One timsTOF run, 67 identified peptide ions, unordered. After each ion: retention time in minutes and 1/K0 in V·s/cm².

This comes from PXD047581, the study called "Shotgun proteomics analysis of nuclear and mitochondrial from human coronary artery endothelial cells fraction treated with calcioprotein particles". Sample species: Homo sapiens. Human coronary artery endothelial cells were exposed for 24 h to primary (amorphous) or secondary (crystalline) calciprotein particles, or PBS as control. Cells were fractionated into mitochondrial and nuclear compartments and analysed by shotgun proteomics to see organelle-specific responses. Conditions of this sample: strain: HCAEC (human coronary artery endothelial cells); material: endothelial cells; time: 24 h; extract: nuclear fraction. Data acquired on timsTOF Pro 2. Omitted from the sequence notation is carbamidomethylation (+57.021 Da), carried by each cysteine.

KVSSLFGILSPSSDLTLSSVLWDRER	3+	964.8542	50.5	1.147
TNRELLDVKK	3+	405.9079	8.7	0.705
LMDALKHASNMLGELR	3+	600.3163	35.3	0.849
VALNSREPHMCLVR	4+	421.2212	16.7	0.783
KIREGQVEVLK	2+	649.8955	9.6	0.974
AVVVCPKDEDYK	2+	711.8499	11.6	1.005
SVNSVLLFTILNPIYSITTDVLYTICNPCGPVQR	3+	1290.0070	54.7	1.215
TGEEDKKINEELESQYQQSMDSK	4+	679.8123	20.9	0.927
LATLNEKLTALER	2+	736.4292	25.1	1.038
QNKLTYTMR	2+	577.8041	9.8	0.922
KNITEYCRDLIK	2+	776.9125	16.4	1.030
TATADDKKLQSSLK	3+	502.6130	8.4	0.822
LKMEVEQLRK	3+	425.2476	12.4	0.725
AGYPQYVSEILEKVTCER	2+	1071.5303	45.9	1.292
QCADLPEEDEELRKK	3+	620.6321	12.0	0.907
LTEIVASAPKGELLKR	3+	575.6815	21.3	0.906
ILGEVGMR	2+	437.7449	17.9	0.790
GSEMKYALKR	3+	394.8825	8.2	0.735
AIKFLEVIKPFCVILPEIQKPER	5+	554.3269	47.8	0.943
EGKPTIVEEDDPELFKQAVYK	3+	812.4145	29.4	1.014
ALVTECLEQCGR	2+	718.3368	20.5	0.973
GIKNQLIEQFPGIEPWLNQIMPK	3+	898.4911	51.5	0.969
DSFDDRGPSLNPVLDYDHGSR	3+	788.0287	29.2	0.914
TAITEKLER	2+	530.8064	10.4	0.886
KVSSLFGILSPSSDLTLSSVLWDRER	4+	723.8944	50.5	0.981
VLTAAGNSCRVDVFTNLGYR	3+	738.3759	32.7	0.997
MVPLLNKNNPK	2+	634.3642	13.9	0.966
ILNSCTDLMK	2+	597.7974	20.7	0.927
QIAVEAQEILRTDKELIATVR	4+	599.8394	42.7	0.870
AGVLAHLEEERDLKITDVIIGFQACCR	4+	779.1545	43.6	0.988
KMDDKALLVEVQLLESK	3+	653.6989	39.6	0.845
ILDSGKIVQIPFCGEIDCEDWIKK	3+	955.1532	43.3	1.148
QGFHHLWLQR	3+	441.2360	16.2	0.780
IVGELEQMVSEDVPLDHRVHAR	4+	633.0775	34.3	0.883
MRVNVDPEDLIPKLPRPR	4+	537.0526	36.8	0.842
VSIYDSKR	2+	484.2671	8.3	0.840
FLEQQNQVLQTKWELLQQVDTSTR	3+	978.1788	42.0	1.028
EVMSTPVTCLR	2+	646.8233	23.5	0.934
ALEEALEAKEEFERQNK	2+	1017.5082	20.8	1.256
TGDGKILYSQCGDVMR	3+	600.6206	18.1	0.834
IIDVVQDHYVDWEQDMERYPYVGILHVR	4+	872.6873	45.9	1.058
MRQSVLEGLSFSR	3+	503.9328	27.6	0.761
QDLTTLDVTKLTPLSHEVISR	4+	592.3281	40.2	0.883
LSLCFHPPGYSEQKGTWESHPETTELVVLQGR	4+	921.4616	38.4	1.049
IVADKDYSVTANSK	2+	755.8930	10.8	1.020
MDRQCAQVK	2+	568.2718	6.9	0.888
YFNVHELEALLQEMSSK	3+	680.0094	50.7	0.910
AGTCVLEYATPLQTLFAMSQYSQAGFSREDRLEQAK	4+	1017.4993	51.1	1.142
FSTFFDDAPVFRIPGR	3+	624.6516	45.7	0.822
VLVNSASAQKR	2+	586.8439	7.6	0.927
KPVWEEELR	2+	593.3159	19.2	0.927
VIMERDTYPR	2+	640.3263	11.5	0.957
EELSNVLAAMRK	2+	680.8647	28.3	0.998
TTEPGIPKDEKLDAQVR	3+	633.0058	16.2	0.909
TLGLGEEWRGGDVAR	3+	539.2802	24.0	0.837
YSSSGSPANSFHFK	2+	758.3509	16.1	1.001
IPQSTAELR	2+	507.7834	13.9	0.867
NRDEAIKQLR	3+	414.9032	7.7	0.792
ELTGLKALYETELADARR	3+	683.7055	33.4	0.966
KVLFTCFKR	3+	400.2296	13.5	0.727
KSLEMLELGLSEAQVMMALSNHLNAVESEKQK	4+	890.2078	50.6	1.093
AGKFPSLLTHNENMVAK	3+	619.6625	21.5	0.947
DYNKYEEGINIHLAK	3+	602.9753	22.9	0.907
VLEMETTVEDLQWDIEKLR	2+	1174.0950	49.0	1.348
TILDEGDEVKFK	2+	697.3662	23.5	1.013
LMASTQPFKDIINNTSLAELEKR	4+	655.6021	41.3	0.873
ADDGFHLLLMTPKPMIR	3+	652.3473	40.9	0.963